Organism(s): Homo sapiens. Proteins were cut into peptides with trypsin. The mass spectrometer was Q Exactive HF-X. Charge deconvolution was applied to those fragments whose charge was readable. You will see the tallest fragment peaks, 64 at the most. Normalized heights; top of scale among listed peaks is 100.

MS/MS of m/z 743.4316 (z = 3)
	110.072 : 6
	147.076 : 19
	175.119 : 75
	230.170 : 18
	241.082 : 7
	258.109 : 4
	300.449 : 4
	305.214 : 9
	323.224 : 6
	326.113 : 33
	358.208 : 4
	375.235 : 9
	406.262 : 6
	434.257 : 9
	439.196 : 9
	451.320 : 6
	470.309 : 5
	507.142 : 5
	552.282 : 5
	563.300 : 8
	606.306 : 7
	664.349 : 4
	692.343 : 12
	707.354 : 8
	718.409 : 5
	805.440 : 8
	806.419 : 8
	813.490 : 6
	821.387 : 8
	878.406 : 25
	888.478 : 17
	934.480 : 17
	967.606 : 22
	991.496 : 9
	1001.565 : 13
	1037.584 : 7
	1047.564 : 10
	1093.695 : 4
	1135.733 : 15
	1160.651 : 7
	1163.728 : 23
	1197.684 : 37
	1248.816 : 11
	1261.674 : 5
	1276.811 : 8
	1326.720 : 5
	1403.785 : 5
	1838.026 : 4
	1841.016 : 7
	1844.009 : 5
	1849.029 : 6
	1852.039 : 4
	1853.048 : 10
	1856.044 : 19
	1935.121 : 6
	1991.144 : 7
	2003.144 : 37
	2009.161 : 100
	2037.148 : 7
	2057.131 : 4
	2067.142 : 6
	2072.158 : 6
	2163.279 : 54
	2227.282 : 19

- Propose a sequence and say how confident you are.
  (tmtpro)-TK(tmtpro)EPVIM(ox)STLETVR
Confidence in the match: 99%

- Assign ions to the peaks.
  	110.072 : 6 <?>
	147.076 : 19 <?>
	175.119 : 75 <y1>
	230.170 : 18 <?>
	241.082 : 7 <?>
	258.109 : 4 <?>
	300.449 : 4 <?>
	305.214 : 9 <cleaved tag>
	323.224 : 6 <?>
	326.113 : 33 <?>
	358.208 : 4 <y3-NH3>
	375.235 : 9 <y3>
	406.262 : 6 <b1>
	434.257 : 9 <?>
	439.196 : 9 <?>
	451.320 : 6 <?>
	470.309 : 5 <?>
	507.142 : 5 <?>
	552.282 : 5 <?>
	563.300 : 8 <?>
	606.306 : 7 <?>
	664.349 : 4 <?>
	692.343 : 12 <?>
	707.354 : 8 <?>
	718.409 : 5 <y6>
	805.440 : 8 <y7>
	806.419 : 8 <?>
	813.490 : 6 <?>
	821.387 : 8 <?>
	878.406 : 25 <?>
	888.478 : 17 <y8-CH4SO>
	934.480 : 17 <?>
	967.606 : 22 <b3>
	991.496 : 9 <?>
	1001.565 : 13 <y9-CH4SO>
	1037.584 : 7 <?>
	1047.564 : 10 <?>
	1093.695 : 4 <?>
	1135.733 : 15 <a5>
	1160.651 : 7 <?>
	1163.728 : 23 <b5>
	1197.684 : 37 <y11-CH4SO>
	1248.816 : 11 <a6>
	1261.674 : 5 <y11>
	1276.811 : 8 <b6>
	1326.720 : 5 <y12-CH4SO>
	1403.785 : 5 <?>
	1838.026 : 4 <?>
	1841.016 : 7 <?>
	1844.009 : 5 <?>
	1849.029 : 6 <?>
	1852.039 : 4 <?>
	1853.048 : 10 <?>
	1856.044 : 19 <?>
	1935.121 : 6 <?>
	1991.144 : 7 <?>
	2003.144 : 37 <?>
	2009.161 : 100 <?>
	2037.148 : 7 <b13-NH3>
	2057.131 : 4 <?>
	2067.142 : 6 <?>
	2072.158 : 6 <?>
	2163.279 : 54 <?>
	2227.282 : 19 <?>

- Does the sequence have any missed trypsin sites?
  Uncut after K2; total 1.

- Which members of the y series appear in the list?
  y1, y3, y6, y7 and y11.

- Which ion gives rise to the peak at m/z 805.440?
  Identity of m/z 805.440: y7 - the last 7 residues (STLETVR), charge 1+.

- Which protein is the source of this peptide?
  Dystrophin (DMD, P11532), residues 2857 to 2870.